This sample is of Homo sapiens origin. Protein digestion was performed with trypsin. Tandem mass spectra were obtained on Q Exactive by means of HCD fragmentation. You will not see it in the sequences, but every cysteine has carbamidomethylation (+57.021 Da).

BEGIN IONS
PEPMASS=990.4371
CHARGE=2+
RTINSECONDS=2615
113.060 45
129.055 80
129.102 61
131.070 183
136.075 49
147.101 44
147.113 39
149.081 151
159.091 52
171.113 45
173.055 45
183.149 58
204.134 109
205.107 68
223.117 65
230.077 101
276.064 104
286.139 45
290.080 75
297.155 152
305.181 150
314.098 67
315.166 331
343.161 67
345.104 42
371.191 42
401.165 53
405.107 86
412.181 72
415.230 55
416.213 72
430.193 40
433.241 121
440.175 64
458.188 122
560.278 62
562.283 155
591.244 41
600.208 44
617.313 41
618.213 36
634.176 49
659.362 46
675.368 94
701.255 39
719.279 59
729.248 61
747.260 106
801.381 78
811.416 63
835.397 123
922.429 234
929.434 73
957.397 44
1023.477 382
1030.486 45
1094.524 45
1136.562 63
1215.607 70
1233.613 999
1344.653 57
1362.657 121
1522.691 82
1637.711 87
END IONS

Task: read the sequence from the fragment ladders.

Precursor record: m/z 990.4371 | charge 2+ | neutral mass 1978.860 Da.

From a start of water plus a proton (19.018), the y ions read from the C-terminal end:
y1 147.113: +128.095 = K
y2 204.134: +57.021 = G
y3 305.181: +101.047 = T
y4 433.241: +128.060 = Q
y5 562.283: +129.042 = E
y6 675.368: +113.085 = L/I
y7 835.397: +160.029 = C(+57.02)
y8 922.429: +87.032 = S
y9 1023.477: +101.048 = T
y10 1136.562: +113.085 = L/I
y11 1233.613: +97.051 = P
y12 1362.657: +129.044 = E
y13 1522.691: +160.034 = C(+57.02)
y14 1637.711: +115.020 = D
Between the last y ion and the whole peptide (MH+): 342.16 = residues left unassigned

In the b series, reading runs from the N-terminus and begins at a proton (1.007):
b2 173.055: +172.048 = a gap that could be D + G
b3 230.077: +57.022 = G
b4 343.161: +113.084 = L/I
b5 458.188: +115.027 = D
b6 618.213: +160.025 = C(+57.02)
b7 747.260: +129.047 = E
b9 957.397: +210.137 = a gap that could be L/I + P

Together the steps give [172.048 Da]GLDCEPLTSCLEQTGK, with each open stretch written as its mass. Each L may be isoleucine.

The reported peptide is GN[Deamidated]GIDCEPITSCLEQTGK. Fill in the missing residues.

172.048 Da is GN[Deamidated], whose residues add up to 172.048.
Calculated mass 1978.861 Da; observed 1978.860 Da.

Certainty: high, 98%
Identified fragments: 147.113 (y1), 204.134 (y2), 305.181 (y3), 433.241 (y4), 562.283 (y5), 675.368 (y6), 835.397 (y7), 922.429 (y8), 1023.477 (y9), 1136.562 (y10), 1233.613 (y11), 617.313 (y11++), 1362.657 (y12), 1522.691 (y13), 1637.711 (y14), 173.055 (b2), 230.077 (b3), 343.161 (b4), 458.188 (b5), 618.213 (b6), 747.260 (b7), 957.397 (b9), 129.102 (y1-H2O), 415.230 (y4-H2O), 416.213 (y4-NH3), 1215.607 (y11-H2O), 1344.653 (y12-H2O), 440.175 (b5-H2O), 600.208 (b6-H2O), 729.248 (b7-H2O), 315.166 (a4), 430.193 (a5), 171.113 (internal-GI), 276.064 (internal-DC), 286.139 (internal-N[Deamidated]GI), 290.080 (internal-CE), 371.191 (internal-LEQ), 401.165 (internal-N[Deamidated]GID), 405.107 (internal-DCE)